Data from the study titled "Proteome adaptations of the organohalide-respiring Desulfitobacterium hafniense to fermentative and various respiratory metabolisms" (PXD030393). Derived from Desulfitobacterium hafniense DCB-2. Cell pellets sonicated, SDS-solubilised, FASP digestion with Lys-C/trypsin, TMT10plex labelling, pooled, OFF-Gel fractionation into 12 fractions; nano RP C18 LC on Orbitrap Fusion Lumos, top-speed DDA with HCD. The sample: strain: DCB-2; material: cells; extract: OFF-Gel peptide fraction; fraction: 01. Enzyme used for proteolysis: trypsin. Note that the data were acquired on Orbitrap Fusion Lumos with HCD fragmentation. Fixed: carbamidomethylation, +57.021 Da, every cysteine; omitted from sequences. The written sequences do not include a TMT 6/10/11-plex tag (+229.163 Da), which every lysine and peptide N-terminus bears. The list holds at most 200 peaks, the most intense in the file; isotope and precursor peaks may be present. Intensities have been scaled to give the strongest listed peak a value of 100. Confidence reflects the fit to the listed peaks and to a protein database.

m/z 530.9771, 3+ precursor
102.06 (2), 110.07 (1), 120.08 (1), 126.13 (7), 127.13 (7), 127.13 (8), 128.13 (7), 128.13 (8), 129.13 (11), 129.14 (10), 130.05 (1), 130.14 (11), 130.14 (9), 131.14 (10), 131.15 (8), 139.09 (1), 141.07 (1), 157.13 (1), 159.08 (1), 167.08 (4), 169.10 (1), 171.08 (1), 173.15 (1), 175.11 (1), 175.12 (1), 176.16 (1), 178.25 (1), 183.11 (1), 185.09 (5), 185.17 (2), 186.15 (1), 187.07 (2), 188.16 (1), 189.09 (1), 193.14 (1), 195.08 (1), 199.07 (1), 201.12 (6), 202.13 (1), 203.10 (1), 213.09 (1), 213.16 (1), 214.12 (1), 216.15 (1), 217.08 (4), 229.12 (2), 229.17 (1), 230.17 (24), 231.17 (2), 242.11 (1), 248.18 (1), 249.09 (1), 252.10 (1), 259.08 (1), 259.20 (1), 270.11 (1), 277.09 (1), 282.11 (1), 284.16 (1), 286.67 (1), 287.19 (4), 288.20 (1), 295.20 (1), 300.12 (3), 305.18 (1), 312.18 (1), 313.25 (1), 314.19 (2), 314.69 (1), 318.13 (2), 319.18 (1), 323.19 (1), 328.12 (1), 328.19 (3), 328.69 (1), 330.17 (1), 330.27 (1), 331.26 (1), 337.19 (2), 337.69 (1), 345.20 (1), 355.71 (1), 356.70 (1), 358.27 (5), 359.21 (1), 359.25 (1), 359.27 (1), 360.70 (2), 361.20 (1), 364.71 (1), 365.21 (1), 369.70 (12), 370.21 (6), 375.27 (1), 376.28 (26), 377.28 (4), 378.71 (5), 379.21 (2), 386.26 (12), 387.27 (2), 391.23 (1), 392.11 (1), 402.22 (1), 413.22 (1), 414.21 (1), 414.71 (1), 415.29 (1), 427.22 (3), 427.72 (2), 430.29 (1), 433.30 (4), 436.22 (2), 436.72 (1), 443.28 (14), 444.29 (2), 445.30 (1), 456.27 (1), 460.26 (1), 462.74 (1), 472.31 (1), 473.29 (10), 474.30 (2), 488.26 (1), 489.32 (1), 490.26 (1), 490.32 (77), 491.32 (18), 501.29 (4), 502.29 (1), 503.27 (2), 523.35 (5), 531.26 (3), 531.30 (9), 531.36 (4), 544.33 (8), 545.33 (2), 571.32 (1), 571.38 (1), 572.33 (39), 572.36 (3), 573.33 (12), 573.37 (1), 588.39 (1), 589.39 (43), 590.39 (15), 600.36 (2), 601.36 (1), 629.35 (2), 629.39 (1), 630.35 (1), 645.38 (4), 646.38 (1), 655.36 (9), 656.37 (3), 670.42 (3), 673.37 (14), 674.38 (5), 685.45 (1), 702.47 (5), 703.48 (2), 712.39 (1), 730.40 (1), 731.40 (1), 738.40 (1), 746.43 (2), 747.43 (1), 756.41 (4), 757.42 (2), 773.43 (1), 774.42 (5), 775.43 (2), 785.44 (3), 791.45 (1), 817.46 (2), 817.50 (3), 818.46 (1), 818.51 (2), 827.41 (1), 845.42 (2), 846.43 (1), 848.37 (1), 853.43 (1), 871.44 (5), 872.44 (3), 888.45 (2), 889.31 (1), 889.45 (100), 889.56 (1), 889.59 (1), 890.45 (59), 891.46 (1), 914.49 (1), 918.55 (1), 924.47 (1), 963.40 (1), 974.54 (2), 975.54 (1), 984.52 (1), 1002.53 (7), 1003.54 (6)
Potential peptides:
* GVGETTDIVNK (prob. 99%)
Modified residues: only the fixed ones | Molecular formula: C63[13C]8H121N15[15N]2O23 | Cleavages seen: 10 of 10 | Protein's organism: Desulfitobacterium hafniense | Neutral mass: 1589.909 Da
Identified fragments:
102.06	imm E
126.13	tag reporter
127.13	tag reporter
127.13	tag reporter
128.13	tag reporter
128.13	tag reporter
129.13	tag reporter
129.14	tag reporter
130.14	tag reporter
130.14	tag reporter
131.14	tag reporter
131.15	tag reporter
159.08	internal-GE-CO
175.11	internal-TT-CO
185.09	internal-TT-H2O
185.17	internal-IV-CO
187.07	internal-GE
189.09	internal-TD-CO
199.07	internal-TD-H2O
201.12	internal-DI-CO
202.13	internal-DI-CO iso1
203.10	internal-TT
213.16	internal-IV
214.12	internal-VN
217.08	internal-TD
229.12	internal-DI
230.17	whole tag
231.17	whole tag iso1
259.20	a1
287.19	b1
295.20	y3++
300.12	internal-TTD-H2O
318.13	internal-TTD
328.19	internal-DIV
330.17	internal-TDI
358.27	a2
359.25	y1-NH3
359.27	a2 iso1
376.28	y1
377.28	y1 iso1
386.26	b2
387.27	b2 iso1
415.29	a3
443.28	b3
444.29	b3 iso1
472.31	y2-H2O
473.29	y2-NH3
474.30	y2-NH3 iso1
490.32	y2
491.32	y2 iso1
544.33	a4
545.33	a4 iso1
571.38	y3-H2O
572.33	b4
572.36	y3-NH3
573.33	b4 iso1
573.37	y3-NH3 iso1
589.39	y3
590.39	y3 iso1
645.38	a5
646.38	a5 iso1
655.36	b5-H2O
656.37	b5-H2O iso1
673.37	b5
674.38	b5 iso1
685.45	y4-NH3
702.47	y4
703.48	y4 iso1
746.43	a6
747.43	a6 iso1
756.41	b6-H2O
757.42	b6-H2O iso1
774.42	b6
775.43	b6 iso1
817.50	y5
818.51	y5 iso1
871.44	b7-H2O
872.44	b7-H2O iso1
889.45	b7
890.45	b7 iso1
891.46	b7 iso2
918.55	y6
974.54	a8
975.54	a8 iso1
984.52	b8-H2O
1002.53	b8
1003.54	b8 iso1